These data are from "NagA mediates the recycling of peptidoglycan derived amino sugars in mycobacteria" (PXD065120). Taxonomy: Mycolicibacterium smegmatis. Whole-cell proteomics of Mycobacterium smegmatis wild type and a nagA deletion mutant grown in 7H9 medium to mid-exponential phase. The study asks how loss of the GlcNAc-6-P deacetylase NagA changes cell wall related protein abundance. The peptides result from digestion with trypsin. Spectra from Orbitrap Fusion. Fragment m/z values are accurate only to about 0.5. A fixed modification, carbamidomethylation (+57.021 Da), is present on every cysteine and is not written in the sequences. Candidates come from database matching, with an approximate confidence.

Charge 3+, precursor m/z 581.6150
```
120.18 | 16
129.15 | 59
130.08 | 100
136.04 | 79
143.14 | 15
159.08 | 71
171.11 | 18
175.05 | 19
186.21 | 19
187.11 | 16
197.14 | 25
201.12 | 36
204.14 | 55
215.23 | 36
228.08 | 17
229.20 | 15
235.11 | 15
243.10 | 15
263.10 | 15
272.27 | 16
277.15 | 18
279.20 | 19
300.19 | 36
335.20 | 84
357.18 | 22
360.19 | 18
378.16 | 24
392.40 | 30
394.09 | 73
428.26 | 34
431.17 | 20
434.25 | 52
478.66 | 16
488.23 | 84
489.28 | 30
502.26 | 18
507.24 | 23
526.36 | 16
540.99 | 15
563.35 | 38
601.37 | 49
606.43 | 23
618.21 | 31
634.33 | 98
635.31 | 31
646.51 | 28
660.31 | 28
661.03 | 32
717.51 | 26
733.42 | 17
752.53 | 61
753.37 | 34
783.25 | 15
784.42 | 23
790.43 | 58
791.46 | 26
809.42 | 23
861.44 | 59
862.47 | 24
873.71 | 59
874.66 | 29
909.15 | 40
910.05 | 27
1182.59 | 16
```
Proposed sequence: ELYDDFVAGVAEVMGK
Probability correct: 99%
Lower-ranked matches: nothing close
Chemical formula: C78H119N17O26S; Intensity explained: 42%; Bond coverage: 10 of 15; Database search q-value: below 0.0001; Precursor neutral mass: 1741.823 Da
Ions assigned: y2 at 204.14, y3 at 335.20, y4 at 434.25, y5 at 563.35, y6 at 634.33, y7 at 733.42, y8 at 790.43, y9 at 861.44, y9(2+) at 431.17, b2 at 243.10, b6 at 783.25, y1-H2O at 129.15, y2-H2O at 186.21, y13-H2O(2+) at 660.31, b5-H2O at 618.21, b12-H2O(2+) at 646.51, a2 at 215.23, a3 at 378.16, imm F at 120.18, imm Y at 136.04, y6 13C at 635.31, y8 13C at 791.46, y9 13C at 862.47